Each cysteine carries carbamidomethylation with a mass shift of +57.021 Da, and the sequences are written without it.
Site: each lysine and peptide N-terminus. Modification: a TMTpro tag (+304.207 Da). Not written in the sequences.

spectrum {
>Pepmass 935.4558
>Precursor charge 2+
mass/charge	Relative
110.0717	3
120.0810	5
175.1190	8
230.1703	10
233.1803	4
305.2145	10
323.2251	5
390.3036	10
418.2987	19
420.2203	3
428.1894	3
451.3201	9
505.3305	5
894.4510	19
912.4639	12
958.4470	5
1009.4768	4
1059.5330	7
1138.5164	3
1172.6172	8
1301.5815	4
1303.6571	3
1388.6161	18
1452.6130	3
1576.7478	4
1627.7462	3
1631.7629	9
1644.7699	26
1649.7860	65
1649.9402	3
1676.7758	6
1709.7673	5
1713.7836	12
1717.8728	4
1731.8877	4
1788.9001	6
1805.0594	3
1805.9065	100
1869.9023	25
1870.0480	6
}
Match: ISYEDFLMM[Oxidation]SASR
ID confidence: 95%
Other candidates: ISYEDFLM[Oxidation]MSASR (confidence 5%)
PTMs: oxidation on M9 | Elemental formula: C75[13C]7H129N17[15N]2O26S2 | Calculated monoisotopic mass: 1868.8973 Da | Share of listed intensity explained: 37% | Bond coverage: 8 of 12 | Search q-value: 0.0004 | Source protein: Peflin (PEF1, A0A9F2MVH5) | Protein's organism: Python bivittatus | Residues whose order the peaks leave open: Y3-D5, S10-S12
Identified fragments for the first candidate: parent (1869.9023); b5-H2O (894.4510); b1 (418.2987); y12-CH4SO (1388.6161); b5 (912.4639); cleaved tag (305.2145); a1 (390.3036); y1 (175.1190); b7 (1172.6172); b6 (1059.5330); b2 (505.3305); immonium F (120.0810); y8 (958.4470); y11-CH4SO (1301.5815); y9-CH4SO (1009.4768); y12 (1452.6130); y4 (420.2203); b8 (1303.6571); y10-CH4SO (1138.5164)

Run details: The sample material stems from Python bivittatus. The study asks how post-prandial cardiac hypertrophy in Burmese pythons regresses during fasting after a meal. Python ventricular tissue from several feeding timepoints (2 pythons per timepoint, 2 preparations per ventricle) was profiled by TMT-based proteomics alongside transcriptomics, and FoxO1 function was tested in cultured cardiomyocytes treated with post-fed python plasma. Experimental condition: material: heart ventricle tissue; mixed: pooled feeding timepoints (TMT multiplex). Digestion was done with trypsin. The mass spectrometer used for acquisition was Q Exactive HF-X. Processing: isotope clusters collapsed and converted to charge 1; other peaks left as measured.